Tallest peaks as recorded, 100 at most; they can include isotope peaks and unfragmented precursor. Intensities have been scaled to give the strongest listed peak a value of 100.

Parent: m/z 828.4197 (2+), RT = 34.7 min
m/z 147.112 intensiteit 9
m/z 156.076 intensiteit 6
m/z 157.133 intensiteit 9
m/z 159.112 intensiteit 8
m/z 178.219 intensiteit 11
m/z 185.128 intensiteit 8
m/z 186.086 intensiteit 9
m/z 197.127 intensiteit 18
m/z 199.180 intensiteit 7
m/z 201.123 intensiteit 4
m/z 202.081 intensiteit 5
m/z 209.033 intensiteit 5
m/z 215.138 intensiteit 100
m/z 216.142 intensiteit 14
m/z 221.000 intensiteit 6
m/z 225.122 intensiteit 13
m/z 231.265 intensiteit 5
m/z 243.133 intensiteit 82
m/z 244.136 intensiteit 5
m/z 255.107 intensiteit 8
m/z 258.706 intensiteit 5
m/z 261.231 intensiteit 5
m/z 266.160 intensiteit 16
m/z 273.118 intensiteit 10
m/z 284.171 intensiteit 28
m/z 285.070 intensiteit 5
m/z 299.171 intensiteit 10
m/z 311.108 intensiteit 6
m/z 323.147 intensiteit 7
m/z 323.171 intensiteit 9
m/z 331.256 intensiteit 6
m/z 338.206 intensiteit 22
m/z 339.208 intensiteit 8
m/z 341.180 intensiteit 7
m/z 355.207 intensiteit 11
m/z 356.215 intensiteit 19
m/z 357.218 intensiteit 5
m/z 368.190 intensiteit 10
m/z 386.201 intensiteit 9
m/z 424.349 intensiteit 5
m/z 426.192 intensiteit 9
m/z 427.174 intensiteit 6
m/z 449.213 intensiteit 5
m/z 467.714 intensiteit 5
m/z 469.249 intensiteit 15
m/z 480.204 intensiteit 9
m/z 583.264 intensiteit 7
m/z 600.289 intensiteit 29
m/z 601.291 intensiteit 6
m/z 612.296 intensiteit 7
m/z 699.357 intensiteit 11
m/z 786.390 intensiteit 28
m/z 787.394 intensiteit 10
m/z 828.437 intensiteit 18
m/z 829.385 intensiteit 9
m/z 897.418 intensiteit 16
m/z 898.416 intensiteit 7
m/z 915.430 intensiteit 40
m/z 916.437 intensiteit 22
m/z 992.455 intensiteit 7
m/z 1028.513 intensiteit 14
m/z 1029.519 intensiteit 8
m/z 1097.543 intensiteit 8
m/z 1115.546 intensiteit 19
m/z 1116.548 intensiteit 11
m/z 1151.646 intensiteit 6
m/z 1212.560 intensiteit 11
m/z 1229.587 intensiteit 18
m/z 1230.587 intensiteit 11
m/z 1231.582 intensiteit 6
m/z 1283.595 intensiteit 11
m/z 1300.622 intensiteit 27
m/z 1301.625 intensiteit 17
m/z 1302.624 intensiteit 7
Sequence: EIIANSIESVMNAHK 99%
Formula: C70H118N20O24S
Precursor mass error: -6.0 ppm
Intensity explained: 80%
Cleavages seen: 13 of 14
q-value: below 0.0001
Source protein: Dihydroxy-acid dehydratase (ilvD, A5FEX8)
Order not shown by the fragments: E1-I2
Fragment ions:
147.11  y1
157.13  IA-CO internal
185.13  IA internal
186.09  AN internal
201.12  SI internal
202.08  NS internal
215.14  a2
216.14  a2+i
225.12  b2-H2O
243.13  b2
244.14  b2+i
255.11  ANS-H2O internal
266.16  y2-H2O
273.12  ANS internal
284.17  y2
299.17  IAN internal
323.15  NAH internal
338.21  b3-H2O
339.21  b3-H2O+i
355.21  y3
356.22  b3
357.22  b3+i
386.20  IANS internal
449.21  y8-H2O²⁺
469.25  y4
583.26  y5-NH3
600.29  y5
601.29  y5+i
699.36  y6
786.39  y7
787.39  y7+i
897.42  y8-H2O
898.42  y8-H2O+i
915.43  y8
916.44  y8+i
1028.51  y9
1029.52  y9+i
1097.54  y10-H2O
1115.55  y10
1116.55  y10+i
1212.56  y11-NH3
1229.59  y11
1230.59  y11+i
1231.58  y11+2i
1283.60  y12-NH3
1300.62  y12
1301.63  y12+i
1302.62  y12+2i

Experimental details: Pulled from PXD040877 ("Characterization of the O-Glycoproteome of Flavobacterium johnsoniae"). The specimen is from Flavobacterium johnsoniae UW101. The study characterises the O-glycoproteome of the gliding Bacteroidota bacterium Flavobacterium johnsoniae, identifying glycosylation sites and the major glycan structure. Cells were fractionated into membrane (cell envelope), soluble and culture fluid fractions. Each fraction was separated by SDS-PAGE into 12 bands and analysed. The sample: strain: UW101; material: soluble fraction; extract: SDS-PAGE gel bands, trypsin digest. Proteolysis: trypsin. For these measurements the instrument was Orbitrap Fusion Lumos.